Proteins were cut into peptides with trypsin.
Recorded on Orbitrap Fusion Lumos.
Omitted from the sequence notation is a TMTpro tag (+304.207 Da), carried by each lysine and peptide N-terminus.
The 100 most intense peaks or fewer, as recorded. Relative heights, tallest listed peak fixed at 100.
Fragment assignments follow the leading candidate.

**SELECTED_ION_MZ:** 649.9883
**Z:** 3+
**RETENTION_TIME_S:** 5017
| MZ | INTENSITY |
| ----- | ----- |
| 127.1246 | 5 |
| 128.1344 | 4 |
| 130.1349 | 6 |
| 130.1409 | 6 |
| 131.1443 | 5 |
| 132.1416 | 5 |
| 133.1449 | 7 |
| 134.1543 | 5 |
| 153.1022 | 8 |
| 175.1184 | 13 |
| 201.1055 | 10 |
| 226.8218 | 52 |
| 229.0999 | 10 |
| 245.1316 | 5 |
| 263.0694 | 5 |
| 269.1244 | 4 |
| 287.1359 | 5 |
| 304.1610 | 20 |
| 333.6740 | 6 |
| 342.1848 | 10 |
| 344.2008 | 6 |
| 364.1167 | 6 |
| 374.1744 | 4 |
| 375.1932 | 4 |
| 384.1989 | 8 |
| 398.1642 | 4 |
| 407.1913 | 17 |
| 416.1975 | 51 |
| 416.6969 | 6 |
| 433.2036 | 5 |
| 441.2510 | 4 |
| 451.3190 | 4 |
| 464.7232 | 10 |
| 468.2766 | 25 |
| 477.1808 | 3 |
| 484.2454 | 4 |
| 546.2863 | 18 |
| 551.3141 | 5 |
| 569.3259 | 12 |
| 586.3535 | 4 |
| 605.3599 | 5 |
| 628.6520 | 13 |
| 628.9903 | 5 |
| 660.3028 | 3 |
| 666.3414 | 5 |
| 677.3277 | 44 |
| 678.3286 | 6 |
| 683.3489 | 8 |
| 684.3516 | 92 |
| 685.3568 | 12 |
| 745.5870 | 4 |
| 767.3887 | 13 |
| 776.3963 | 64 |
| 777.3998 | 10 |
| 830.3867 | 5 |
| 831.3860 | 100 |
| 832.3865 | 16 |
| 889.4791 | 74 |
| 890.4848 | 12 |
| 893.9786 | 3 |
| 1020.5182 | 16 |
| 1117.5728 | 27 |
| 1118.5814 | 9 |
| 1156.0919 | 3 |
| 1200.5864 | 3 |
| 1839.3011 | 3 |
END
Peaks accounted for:
  127.12 reporter ion
  128.13 reporter ion
  130.13 reporter ion
  130.14 reporter ion
  131.14 reporter ion
  132.14 reporter ion
  133.14 reporter ion
  134.15 reporter ion
  175.12 y_1
  201.11 internal PM-CO
  229.10 internal PM
  245.13 internal ML
  263.07 internal DM[Oxidation]
  287.14 y_2-NH3
  304.16 y_2
  342.18 internal PML
  344.20 internal MLV
  364.12 internal TDM[Oxidation]
  374.17 internal MLE
  433.20 y_3
  441.25 internal PMLV
  468.28 b_1
  546.29 y_4
  551.31 b_2-H2O
  569.33 b_2
  628.65 precursor-CH4SO^3+
  628.99 precursor-CH4SO^3+ isotope
  660.30 y_5-NH3
  666.34 b_3-H2O
  677.33 y_5
  678.33 y_5 isotope
  684.35 b_3
  685.36 b_3 isotope
  767.39 b_4-CH4SO
  776.40 y_6
  777.40 y_6 isotope
  831.39 b_4
  832.39 b_4 isotope
  889.48 y_7
  890.48 y_7 isotope
  1020.52 y_8
  1117.57 y_9
  1118.58 y_9 isotope
Proposed sequence: YTDM[Oxidation]PMLVMLEER - 99%
Molecular formula: C78[13C]7H139N17[15N]2O26S3
Calculated mass: 1946.9476 Da
Precursor error: -2.3 ppm
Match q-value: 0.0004
Precursor neutral mass: 1946.943 Da
Order taken from the database: none